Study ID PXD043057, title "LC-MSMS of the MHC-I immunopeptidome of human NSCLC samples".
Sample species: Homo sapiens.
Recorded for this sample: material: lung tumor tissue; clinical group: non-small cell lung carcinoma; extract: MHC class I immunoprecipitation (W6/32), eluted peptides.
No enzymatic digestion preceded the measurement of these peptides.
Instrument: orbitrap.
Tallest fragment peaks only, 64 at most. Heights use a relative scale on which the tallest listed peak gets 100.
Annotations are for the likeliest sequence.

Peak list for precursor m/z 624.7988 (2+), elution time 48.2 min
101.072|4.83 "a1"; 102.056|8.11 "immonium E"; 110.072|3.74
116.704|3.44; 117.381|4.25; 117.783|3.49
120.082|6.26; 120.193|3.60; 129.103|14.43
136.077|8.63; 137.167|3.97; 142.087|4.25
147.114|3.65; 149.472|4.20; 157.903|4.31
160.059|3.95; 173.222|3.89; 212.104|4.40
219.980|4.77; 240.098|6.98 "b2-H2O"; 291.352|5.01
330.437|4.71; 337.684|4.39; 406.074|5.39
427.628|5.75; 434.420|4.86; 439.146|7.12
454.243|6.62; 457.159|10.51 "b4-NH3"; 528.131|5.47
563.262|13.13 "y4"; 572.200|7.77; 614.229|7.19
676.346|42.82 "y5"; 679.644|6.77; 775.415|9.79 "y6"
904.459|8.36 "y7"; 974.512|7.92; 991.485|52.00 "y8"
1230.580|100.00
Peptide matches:
#1 QESEVLERQM (99%)
PTMs: none
Formula: C50H85N15O20S
Monoisotopic mass: 1247.5816 Da
Error: +1.2 ppm
Intensity explained: 37%
Bond coverage: 5 of 9
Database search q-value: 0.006